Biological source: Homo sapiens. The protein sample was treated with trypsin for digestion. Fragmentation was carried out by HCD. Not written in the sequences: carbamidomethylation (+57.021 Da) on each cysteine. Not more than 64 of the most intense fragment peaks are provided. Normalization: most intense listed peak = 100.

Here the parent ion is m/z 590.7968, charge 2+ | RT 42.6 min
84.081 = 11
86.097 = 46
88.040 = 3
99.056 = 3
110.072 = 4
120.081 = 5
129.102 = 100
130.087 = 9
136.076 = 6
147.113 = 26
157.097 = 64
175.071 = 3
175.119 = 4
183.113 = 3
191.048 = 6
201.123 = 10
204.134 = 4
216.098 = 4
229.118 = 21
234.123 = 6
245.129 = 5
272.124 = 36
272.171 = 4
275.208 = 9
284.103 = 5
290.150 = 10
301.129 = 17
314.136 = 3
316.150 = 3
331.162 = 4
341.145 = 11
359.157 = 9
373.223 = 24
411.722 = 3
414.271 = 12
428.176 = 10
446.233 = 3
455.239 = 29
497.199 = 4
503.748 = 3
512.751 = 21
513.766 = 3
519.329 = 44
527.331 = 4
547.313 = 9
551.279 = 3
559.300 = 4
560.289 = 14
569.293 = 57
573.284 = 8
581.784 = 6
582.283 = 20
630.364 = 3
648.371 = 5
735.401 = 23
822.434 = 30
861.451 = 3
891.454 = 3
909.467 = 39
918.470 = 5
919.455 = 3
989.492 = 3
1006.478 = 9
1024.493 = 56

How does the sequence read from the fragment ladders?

The 2+ precursor ion, m/z 590.7968, has neutral mass 1179.579 Da.

Starting from water plus a proton (19.018), the y series reads from the C-terminus:
y1 147.113: +128.095 = K
y2 275.208: +128.095 = K
y4 519.329: +244.121 = perhaps F + P, or L/I + M (order unknown)
y5 648.371: +129.042 = E
y6 735.401: +87.030 = S
y7 822.434: +87.033 = S
y8 909.467: +87.033 = S
y9 1024.493: +115.026 = D
Subtract the last y ion from the whole peptide (MH+): 156.09 = perhaps R, or G + V (order unknown)

The b series goes from the N-terminus, and its starting value is a proton (1.007):
b 157.097: +156.090 = perhaps R, or G + V (order unknown)
b 272.124: +115.027 = D
b 359.157: +87.033 = S

Partial sequence: {156.090}DSSSE{244.121}KK.

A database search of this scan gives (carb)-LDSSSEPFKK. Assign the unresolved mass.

156.090 = (carb)-L (calculated 156.090)
244.121 = PF (calculated 244.121)
The peptide's calculated mass is 1179.577 Da.

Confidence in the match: 0.99
Interpreted peaks:
- 84.081: K-NH3 immonium
- 86.097: L/I immonium
- 88.040: D immonium
- 120.081: F immonium
- 129.102: a1+
- 130.087: y1-NH3+
- 147.113: y1+
- 157.097: b1+
- 175.071: int SS
- 245.129: int PF
- 272.124: b2+
- 275.208: y2+
- 314.136: int SEP
- 331.162: a3+
- 341.145: b3-H2O+
- 359.157: b3+
- 373.223: int PFK
- 411.722: y7++
- 428.176: b4-H2O+
- 446.233: y8-H2O++
- 455.239: y8++
- 503.748: y9-H2O++
- 512.751: y9++
- 519.329: y4+
- 582.283: prec-NH3++
- 630.364: y5-H2O+
- 648.371: y5+
- 735.401: y6+
- 822.434: y7+
- 891.454: y8-H2O+
- 909.467: y8+
- 1006.478: y9-H2O+
- 1024.493: y9+